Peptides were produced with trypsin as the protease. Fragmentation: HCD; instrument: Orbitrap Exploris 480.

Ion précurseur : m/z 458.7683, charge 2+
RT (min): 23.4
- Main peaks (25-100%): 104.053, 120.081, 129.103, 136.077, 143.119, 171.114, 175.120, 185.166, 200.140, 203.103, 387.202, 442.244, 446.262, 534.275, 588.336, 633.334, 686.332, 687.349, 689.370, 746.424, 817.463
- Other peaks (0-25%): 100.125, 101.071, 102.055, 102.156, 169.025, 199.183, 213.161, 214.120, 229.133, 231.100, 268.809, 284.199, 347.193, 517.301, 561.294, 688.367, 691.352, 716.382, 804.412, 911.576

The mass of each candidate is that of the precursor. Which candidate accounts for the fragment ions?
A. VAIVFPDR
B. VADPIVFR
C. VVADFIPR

A (VAIVFPDR). Matched b and y ions: 8 for A, 4 for B and 2 for C.

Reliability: near certain
Ions assigned:
- y1, 175.120
- y3, 387.202
- y4, 534.275
- y5, 633.334
- y6, 746.424
- y7, 817.463
- b2, 171.114
- b3, 284.199
- a2, 143.119
- IV-CO internal, 185.166
- IV internal, 213.161
- imm. F, 120.081